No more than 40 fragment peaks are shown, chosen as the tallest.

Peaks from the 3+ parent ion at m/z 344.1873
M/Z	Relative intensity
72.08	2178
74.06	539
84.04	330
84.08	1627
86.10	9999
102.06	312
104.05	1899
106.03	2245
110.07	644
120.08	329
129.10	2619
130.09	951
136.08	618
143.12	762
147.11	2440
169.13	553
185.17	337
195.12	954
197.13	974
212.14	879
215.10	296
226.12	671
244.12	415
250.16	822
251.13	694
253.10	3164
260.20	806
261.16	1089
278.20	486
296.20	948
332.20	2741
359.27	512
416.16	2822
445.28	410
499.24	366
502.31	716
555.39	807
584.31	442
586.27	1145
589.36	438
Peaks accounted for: 86.10 -> immonium L/I | 253.10 -> b2 | 416.16 -> b3 | 332.20 -> y3 | 129.10 -> y1-H2O | 147.11 -> y1 | 84.08 -> immonium K-NH3 | 586.27 -> b5 | 261.16 -> y2 | 130.09 -> y1-NH3 | 502.31 -> y5 | 110.07 -> immonium H | 136.08 -> immonium Y | 74.06 -> y1++ | 445.28 -> y4
Possible peptides:
1. DHYLGLANK (prob. 0.99)
Monoisotopic mass: 1029.5243 Da | Intensity explained: 62% | Bond coverage: 7 of 8 | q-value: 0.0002 | Observed mass: 1029.540 Da | Cleavage: one end was not made by the enzyme | Residues whose order the peaks leave open: D1-H2

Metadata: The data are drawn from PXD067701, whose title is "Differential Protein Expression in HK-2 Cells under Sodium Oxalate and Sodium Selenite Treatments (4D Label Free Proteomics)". Species sampled: Homo sapiens. The peptides result from digestion with trypsin. Instrument = Q Exactive; fragmentation = HCD.